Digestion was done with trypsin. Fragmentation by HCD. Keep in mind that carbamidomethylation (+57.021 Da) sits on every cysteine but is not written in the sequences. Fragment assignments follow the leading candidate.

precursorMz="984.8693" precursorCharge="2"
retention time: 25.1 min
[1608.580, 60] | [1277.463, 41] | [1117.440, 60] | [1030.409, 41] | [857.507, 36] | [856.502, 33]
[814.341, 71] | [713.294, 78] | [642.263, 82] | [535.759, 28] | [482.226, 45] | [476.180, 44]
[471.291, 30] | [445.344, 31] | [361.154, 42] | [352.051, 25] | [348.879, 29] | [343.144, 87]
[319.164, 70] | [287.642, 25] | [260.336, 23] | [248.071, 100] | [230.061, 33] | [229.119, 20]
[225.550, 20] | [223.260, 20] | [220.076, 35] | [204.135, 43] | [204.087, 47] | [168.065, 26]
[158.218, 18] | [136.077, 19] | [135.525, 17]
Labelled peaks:
248.071	b2
343.144	b3-H2O
642.263	y5
713.294	y6
814.341	y7
319.164	y3
1608.580	y14
1117.440	y10
482.226	y4
476.180	b4
204.135	y2
361.154	b3
1030.409	y9
1277.463	y11
220.076	a2
230.061	b2-H2O
229.119	int ID
136.077	imm Y
ID: CSIDTDCSSETACYDGK
Confidence in the match: 0.99
Calculated mass: 1967.7183 Da; Mass error: +2.9 ppm; Intensity explained: 70%; Backbone bonds with an ion: 12 of 16